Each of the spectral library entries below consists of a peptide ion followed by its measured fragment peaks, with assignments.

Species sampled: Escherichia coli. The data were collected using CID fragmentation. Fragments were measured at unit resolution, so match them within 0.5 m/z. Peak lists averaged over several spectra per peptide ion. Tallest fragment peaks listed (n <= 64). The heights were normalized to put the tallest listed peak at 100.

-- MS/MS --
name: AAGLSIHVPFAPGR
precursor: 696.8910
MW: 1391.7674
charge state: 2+
311.2 <1>
329.2 <10> (y3)
365.3 <1>
382.0 <6>
383.2 <2>
400.2 <3>
401.3 <1>
467.0 <2>
468.3 <1>
484.7 <2>
495.1 <3>
496.2 <1>
513.2 <1>
540.9 <3> (y10++)
547.1 <2> (y5)
549.3 <2>
567.5 <1>
596.5 <1>
597.6 <2>
608.4 <1>
614.3 <1>
618.3 <3>
622.5 <3>
626.0 <8> (y12++)
632.2 <3> (b7-H2O)
636.3 <5>
637.6 <2>
644.4 <100> (y6)
645.3 <33> (y6 iso1)
646.4 <4>
650.4 <12> (b7)
651.3 <5> (b7 iso1)
652.5 <2>
660.6 <2>
666.3 <4>
670.4 <6>
673.2 <1>
679.1 <7>
680.1 <4>
682.5 <3>
688.0 <6> (p-H2O++)
721.3 <6>
731.3 <9> (b8-H2O)
732.5 <3>
743.5 <18> (y7)
744.4 <7> (y7 iso1)
745.5 <1>
749.4 <53> (b8)
750.3 <16> (b8 iso1)
751.2 <3>
841.0 <1>
847.4 <2>
880.5 <28> (y8)
881.5 <14> (y8 iso1)
882.4 <4>
993.3 <7>
994.3 <4>
1046.2 <1>
1064.3 <8>
1065.2 <4>
1066.2 <1>
1080.5 <6> (y10)
1081.2 <3>
1218.3 <1>
Estimated confidence: 99%

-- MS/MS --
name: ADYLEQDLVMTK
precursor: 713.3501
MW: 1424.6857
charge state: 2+
248.3 <16>
350.0 <14> (b3)
371.1 <13>
379.1 <85> (y3)
380.2 <15> (y3 iso1)
417.2 <13>
443.1 <17>
460.1 <61>
461.1 <16>
463.1 <17> (b4)
478.2 <49> (y4)
479.2 <15> (y4 iso1)
488.2 <11>
511.0 <11>
574.1 <12> (b5-H2O)
591.1 <59> (y5)
592.1 <36>
593.1 <16>
598.3 <11>
615.1 <28>
620.5 <54> (y10++)
621.3 <22>
624.1 <18>
641.3 <51>
642.1 <11>
659.7 <13>
660.1 <24>
668.8 <65>
686.3 <22>
687.1 <30>
695.5 <51>
696.3 <33>
700.9 <15>
704.2 <24> (p-H2O++)
816.5 <11>
817.3 <28> (b7-H2O or y7-NH3)
818.2 <17>
833.3 <14>
834.3 <59> (y7)
835.3 <55>
836.3 <15>
861.3 <28>
930.3 <16> (b8-H2O)
940.2 <11>
947.5 <21>
948.3 <62> (b8)
949.2 <42> (b8 iso1)
963.4 <100> (y8)
964.5 <39> (y8 iso1)
966.2 <67>
967.3 <20>
1029.3 <19> (b9-H2O)
1030.3 <14> (b9-H2O iso1)
1047.3 <95> (b9)
1048.3 <46> (b9 iso1)
1076.5 <27> (y9)
1077.5 <13> (y9 iso1)
1080.3 <11>
1178.3 <34> (b10)
1179.4 <15> (b10 iso1)
1208.4 <14>
1261.4 <12> (b11-H2O)
1279.4 <25> (b11)
1280.4 <16> (b11 iso1)
Estimated confidence: 99%

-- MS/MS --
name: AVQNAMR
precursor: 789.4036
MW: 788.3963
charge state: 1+
243.2 <4>
257.2 <4>
289.3 <4>
296.2 <5>
297.1 <10>
299.2 <4>
306.2 <4>
314.2 <8>
317.2 <5>
318.2 <4>
335.2 <4>
351.2 <7>
352.1 <8>
360.2 <5>
368.2 <8>
377.2 <7>
396.2 <7>
413.2 <6>
422.3 <4>
427.3 <4>
428.2 <6>
431.3 <7>
439.2 <7>
456.3 <5>
457.3 <5>
466.4 <5>
467.2 <14>
468.3 <4>
470.2 <4>
474.3 <22> (y4-NH3)
475.3 <4> (y4-NH3 iso1)
482.2 <6>
484.3 <34> (b5)
485.3 <7> (b5 iso1)
487.3 <4>
491.3 <7>
499.2 <7>
522.2 <13>
541.3 <7>
568.3 <4>
584.5 <4>
585.3 <11>
597.3 <4>
598.3 <12>
601.4 <4>
602.3 <15> (y5-NH3)
603.4 <4> (y5-NH3 iso1)
615.3 <7>
619.4 <6>
624.4 <4>
662.3 <4>
695.3 <4>
712.4 <4>
737.3 <4>
738.4 <4>
747.5 <6>
753.3 <5>
754.4 <23>
755.4 <21>
756.4 <4>
770.4 <9>
771.4 <38> (p-H2O)
772.4 <100> (p-NH3)
773.4 <29>
Estimated confidence: 99%